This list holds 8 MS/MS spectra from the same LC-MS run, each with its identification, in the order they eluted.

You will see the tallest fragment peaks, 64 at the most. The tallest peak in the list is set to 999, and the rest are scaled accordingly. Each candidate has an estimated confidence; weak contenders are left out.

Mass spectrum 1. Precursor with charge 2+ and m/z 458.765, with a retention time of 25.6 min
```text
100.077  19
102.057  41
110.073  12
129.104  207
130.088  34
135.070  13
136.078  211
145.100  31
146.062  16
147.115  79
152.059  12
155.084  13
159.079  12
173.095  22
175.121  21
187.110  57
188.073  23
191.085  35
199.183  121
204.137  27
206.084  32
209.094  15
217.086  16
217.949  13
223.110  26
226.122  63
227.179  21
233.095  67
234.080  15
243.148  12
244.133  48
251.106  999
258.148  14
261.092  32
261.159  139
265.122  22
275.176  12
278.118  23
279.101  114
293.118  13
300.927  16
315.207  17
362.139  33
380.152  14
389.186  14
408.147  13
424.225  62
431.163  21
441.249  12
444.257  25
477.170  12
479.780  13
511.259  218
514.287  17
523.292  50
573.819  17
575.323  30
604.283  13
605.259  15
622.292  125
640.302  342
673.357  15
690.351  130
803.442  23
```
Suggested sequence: IIDGATAQK
Est. probability: 0.90
Next best: none close
Elemental formula: C39H69N11O14 | Cleavages seen: 5 of 8 | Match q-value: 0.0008
Ion assignments:
- y1, 147.115
- y2, 275.176
- y6, 575.323
- y7, 690.351
- y8, 803.442
- b2, 227.179
- y1-H2O, 129.104
- y1-NH3, 130.088
- y2-NH3, 258.148
- a2, 199.183
Another precursor seems to contribute: DYESYNK, 2+, precursor 459.70. Ions: y2 261.159, b2 279.101, b3 408.147, y3 424.225, y4 511.259, y5 640.302

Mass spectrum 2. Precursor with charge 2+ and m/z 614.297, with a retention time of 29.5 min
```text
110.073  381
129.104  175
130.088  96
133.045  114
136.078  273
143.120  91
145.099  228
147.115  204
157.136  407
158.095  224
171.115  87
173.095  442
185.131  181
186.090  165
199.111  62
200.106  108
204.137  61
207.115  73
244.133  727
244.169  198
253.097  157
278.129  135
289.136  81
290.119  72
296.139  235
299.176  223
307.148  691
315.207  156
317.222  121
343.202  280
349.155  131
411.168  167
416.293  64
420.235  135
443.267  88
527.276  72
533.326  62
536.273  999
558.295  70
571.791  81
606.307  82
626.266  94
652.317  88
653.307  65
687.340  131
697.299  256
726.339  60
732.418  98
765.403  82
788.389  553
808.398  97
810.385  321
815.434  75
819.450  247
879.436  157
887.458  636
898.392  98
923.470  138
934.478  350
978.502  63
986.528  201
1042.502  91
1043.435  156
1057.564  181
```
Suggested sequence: NAYADSM[Oxidation]QIAK
Est. probability: 0.90
Next best: none close
Elemental formula: C51H82N14O19S | Cleavages seen: 4 of 10 | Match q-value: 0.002
Ion assignments:
- y1, 147.115
- y7, 808.398
- y8, 879.436
- y9, 1042.502
- b2, 186.090
- b3, 349.155
- y1-H2O, 129.104
- y1-NH3, 130.088
- y8-CH4SO, 815.434
- y9-CH4SO, 978.502
- a2, 158.095
- imm. Y, 136.078

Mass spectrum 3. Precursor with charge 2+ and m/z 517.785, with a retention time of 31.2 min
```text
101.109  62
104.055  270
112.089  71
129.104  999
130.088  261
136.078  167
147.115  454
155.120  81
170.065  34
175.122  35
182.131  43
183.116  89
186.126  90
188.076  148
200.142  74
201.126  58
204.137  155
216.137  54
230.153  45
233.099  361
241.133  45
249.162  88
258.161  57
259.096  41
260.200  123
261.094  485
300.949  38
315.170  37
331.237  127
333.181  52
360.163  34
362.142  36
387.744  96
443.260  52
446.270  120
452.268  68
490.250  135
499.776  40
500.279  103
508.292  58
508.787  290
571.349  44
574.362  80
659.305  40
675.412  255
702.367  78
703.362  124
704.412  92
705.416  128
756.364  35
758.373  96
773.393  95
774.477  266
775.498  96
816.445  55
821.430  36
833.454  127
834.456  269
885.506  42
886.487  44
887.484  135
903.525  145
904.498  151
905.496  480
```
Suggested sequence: MEVTKLEGK
Est. probability: 0.90
Next best: none close
Elemental formula: C44H79N11O15S | Cleavages seen: 8 of 8 | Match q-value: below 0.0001
Ion assignments:
- y1, 147.115
- y2, 204.137
- y3, 333.181
- y4, 446.270
- y5, 574.362
- y6, 675.412
- y7, 774.477
- y7^2+, 387.744
- y8, 903.525
- y8^2+, 452.268
- b2, 261.094
- b3, 360.163
- y1-H2O, 129.104
- y1-NH3, 130.088
- y2-H2O, 186.126
- y3-H2O, 315.170
- y8-H2O^2+, 443.260
- a2, 233.099
- precursor-H2O^2+, 508.787
- imm. K, 101.109
- imm. M, 104.055

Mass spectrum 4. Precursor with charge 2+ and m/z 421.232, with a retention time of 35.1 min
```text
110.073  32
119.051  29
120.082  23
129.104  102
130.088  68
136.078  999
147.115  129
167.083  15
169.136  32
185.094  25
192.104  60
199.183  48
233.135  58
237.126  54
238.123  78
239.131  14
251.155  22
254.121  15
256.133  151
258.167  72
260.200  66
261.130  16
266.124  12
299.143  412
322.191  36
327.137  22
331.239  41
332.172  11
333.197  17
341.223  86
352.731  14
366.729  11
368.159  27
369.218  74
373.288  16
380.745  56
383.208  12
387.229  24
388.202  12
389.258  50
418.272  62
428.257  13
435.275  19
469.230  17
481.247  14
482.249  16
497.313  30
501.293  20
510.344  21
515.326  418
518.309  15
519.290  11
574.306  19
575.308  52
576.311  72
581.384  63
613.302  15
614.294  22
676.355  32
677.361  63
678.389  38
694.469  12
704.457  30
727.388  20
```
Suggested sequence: YYPSALK
Est. probability: 0.99
Next best: none close
Elemental formula: C41H60N8O11 | Cleavages seen: 6 of 6 | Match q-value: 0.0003
Ion assignments:
- y1, 147.115
- y2, 260.200
- y3, 331.239
- y4, 418.272
- y5, 515.326
- y5^2+, 258.167
- y6, 678.389
- b2, 327.137
- y1-H2O, 129.104
- y1-NH3, 130.088
- y5-H2O, 497.313
- a2, 299.143
- PS-H2O internal, 167.083
- PS internal, 185.094
- PSA-H2O internal, 238.123
- PSA internal, 256.133
- PSAL internal, 369.218
- imm. Y, 136.078
Another precursor seems to contribute: M[Oxidation]LAHLLK, 2+, precursor 421.26. Ions: b2 261.130, y3 373.288, b4 469.230, y4 510.344, y5 581.384, y6 694.469

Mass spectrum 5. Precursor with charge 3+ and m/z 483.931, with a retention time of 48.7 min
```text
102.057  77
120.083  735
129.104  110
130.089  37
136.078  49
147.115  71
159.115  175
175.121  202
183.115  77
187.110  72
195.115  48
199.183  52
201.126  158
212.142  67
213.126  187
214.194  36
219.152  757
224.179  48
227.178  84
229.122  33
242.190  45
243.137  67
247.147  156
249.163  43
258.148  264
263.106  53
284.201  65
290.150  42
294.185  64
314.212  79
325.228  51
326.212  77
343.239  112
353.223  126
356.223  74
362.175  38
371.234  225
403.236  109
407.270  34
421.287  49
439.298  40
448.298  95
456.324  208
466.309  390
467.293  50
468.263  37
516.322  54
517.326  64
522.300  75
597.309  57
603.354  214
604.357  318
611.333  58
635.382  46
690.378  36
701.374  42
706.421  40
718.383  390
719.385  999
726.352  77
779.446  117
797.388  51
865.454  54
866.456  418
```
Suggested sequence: EVTREEALDLFK
Est. probability: 0.99
Next best: none close
Elemental formula: C64H104N16O22 | Cleavages seen: 7 of 11 | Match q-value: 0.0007
Ion assignments:
- y1, 147.115
- y2, 294.185
- y3, 407.270
- y4, 522.300
- y5, 635.382
- y6, 706.421
- y10^2+, 611.333
- b2, 229.122
- y1-H2O, 129.104
- y1-NH3, 130.089
- b4-H2O, 468.263
- b5-H2O, 597.309
- b6-H2O, 726.352
- b7-H2O, 797.388
- a1, 102.057
- a2, 201.126
- imm. F, 120.083
Another precursor seems to contribute: VFDSLLDR, 2+, precursor 482.77. Ions: y1 175.121, b2 247.147, y2 290.150, b3 362.175, y3 403.236, y4 516.322, y5 603.354, y6 718.383, y7 865.454

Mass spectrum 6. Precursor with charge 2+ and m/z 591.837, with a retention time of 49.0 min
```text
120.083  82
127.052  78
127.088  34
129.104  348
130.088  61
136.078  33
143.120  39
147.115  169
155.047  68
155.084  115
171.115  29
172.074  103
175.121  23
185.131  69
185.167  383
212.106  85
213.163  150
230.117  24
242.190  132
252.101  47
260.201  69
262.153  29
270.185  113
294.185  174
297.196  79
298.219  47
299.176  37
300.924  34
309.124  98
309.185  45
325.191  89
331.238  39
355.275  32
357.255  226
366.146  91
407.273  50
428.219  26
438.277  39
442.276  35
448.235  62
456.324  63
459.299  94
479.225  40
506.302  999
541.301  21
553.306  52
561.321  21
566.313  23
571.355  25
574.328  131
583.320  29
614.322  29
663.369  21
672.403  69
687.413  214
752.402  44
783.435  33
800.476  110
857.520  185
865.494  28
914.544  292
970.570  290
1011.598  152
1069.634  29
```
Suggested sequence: GNPGGLLDQALK
Est. probability: 0.99
Next best: none close
Elemental formula: C51H87N15O17 | Cleavages seen: 9 of 11 | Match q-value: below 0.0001
Ion assignments:
- y1, 147.115
- y2, 260.201
- y3, 331.238
- y4, 459.299
- y5, 574.328
- y6, 687.413
- y8, 857.520
- y9, 914.544
- y10, 1011.598
- y10^2+, 506.302
- b2, 172.074
- y1-H2O, 129.104
- y1-NH3, 130.088
- y2-H2O, 242.190
- y4-NH3, 442.276
- b2-NH3, 155.047
- b3-NH3, 252.101
- b4-NH3, 309.124
- b5-NH3, 366.146
- precursor-NH3^2+, 583.320
- PG-CO internal, 127.088
- GL-CO internal, 143.120
- PG internal, 155.084
- GL internal, 171.115
- AL internal, 185.131
- NP internal, 212.106
- PGGL internal, 325.191
- LDQA internal, 428.219
- PGGLL internal, 438.277
- PGGLLD internal, 553.306
Another precursor seems to contribute: IVGLQTDVPLK, 2+, precursor 591.87. Ions: b2 213.163, b3 270.185, y3 357.255, y4 456.324, y5 571.355, y6 672.403, y9 970.570, y10 1069.634

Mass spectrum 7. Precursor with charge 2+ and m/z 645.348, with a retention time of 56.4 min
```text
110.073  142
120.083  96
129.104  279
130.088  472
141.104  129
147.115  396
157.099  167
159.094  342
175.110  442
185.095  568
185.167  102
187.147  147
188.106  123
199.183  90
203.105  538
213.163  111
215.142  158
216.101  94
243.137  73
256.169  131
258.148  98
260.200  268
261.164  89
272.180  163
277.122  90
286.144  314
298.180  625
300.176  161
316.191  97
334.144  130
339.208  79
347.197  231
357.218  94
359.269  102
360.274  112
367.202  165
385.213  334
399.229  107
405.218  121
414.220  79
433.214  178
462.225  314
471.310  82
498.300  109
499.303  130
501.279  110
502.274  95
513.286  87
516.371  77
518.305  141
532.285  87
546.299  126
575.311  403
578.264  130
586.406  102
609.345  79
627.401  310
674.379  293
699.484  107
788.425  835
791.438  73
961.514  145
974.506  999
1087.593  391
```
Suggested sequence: TTLWNVLDAEK
Est. probability: 0.99
Next best: none close
Elemental formula: C58H92N14O19 | Cleavages seen: 8 of 10 | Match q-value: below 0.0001
Ion assignments:
- y1, 147.115
- y3, 347.197
- y4, 462.225
- y5, 575.311
- y6, 674.379
- y7, 788.425
- y8, 974.506
- y9, 1087.593
- b2, 203.105
- b3, 316.191
- b4, 502.274
- y1-H2O, 129.104
- y1-NH3, 130.088
- y2-H2O, 258.148
- b2-H2O, 185.095
- b3-H2O, 298.180
- a2, 175.110
- VL-CO internal, 185.167
- TL-CO internal, 187.147
- VL internal, 213.163
- TL internal, 215.142
- LW-CO internal, 272.180
- LW internal, 300.176
- VLDA internal, 399.229
- LWN internal, 414.220
- LWNV internal, 513.286
- imm. W, 159.094

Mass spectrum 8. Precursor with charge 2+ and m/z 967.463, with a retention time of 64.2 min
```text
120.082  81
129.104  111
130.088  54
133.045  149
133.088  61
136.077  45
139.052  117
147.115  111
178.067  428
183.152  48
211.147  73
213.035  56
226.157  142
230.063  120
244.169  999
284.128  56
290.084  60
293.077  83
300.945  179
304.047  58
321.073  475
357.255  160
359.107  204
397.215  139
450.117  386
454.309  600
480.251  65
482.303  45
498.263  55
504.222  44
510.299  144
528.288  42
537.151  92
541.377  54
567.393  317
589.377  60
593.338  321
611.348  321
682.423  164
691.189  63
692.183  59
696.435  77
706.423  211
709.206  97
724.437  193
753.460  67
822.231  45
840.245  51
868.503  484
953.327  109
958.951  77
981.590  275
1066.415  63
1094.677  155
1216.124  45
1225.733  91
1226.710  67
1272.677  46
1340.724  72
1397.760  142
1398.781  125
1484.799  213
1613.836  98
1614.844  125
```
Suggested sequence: C[Carbamidomethyl]C[Carbamidomethyl]ESGDMLIWDLPLPK
Est. probability: 0.99
Next best: none close
Elemental formula: C84H132N20O26S3 | Cleavages seen: 13 of 15 | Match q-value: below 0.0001
Ion assignments:
- y1, 147.115
- y2, 244.169
- y3, 357.255
- y4, 454.309
- y5, 567.393
- y6, 682.423
- y7, 868.503
- y8, 981.590
- y9, 1094.677
- y12, 1397.760
- y13, 1484.799
- y14, 1613.836
- b2, 321.073
- b3, 450.117
- b4, 537.151
- b6, 709.206
- b7, 840.245
- b8, 953.327
- b9, 1066.415
- y1-H2O, 129.104
- y1-NH3, 130.088
- y2-H2O, 226.157
- b6-H2O, 691.189
- b7-H2O, 822.231
- a1, 133.045
- a2, 293.077
- precursor-NH3^2+, 958.951
- LP-CO internal, 183.152
- LP internal, 211.147
- C[Carbamidomethyl]E internal, 290.084
- LIWD internal, 528.288
- y14 iso1, 1614.844

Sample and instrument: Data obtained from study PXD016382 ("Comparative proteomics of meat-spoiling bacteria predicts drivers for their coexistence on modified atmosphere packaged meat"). The sample: material: bacterial cells; medium: meat simulation medium; time: exponential growth phase. enzyme=trypsin. These are HCD spectra acquired on Q Exactive HF-X.